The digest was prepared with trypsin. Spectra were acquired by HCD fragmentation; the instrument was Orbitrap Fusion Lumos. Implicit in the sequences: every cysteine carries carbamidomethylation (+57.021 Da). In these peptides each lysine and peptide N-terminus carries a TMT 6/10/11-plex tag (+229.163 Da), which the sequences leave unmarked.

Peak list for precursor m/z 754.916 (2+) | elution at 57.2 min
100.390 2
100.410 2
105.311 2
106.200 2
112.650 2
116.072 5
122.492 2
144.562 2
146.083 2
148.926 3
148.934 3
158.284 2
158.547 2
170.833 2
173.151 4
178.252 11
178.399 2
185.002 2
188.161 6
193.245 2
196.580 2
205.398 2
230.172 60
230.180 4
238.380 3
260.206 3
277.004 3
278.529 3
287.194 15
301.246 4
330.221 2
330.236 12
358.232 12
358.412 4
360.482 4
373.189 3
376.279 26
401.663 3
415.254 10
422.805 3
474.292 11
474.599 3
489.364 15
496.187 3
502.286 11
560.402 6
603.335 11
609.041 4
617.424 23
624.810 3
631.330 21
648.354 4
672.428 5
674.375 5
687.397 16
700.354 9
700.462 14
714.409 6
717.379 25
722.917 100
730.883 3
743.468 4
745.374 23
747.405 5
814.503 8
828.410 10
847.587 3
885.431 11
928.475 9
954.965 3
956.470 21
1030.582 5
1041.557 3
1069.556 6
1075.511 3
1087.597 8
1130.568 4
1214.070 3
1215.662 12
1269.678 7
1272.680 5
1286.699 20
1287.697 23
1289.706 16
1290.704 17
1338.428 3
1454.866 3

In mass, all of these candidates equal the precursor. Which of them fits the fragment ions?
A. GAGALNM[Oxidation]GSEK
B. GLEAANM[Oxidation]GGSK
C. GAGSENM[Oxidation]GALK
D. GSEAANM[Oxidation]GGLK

Best fit: C
Matched b and y fragment ions: 4 for A, 2 for B, 10 for C and 3 for D.

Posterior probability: 99%
Annotated peaks:
230.172	intact tag
287.194	b1
330.236	a2
358.232	b2
376.279	y1
415.254	b3
474.292	a4
489.364	y2
502.286	b4
560.402	y3
603.335	a5
617.424	y4
631.330	b5
700.462	y5-CH4SO
717.379	a6
722.917	precursor-CH4SO 2+
745.374	b6
814.503	y6-CH4SO
828.410	b7-CH4SO
885.431	b8-CH4SO
956.470	b9-CH4SO
1030.582	y8-CH4SO
1069.556	b10-CH4SO
1087.597	y9-CH4SO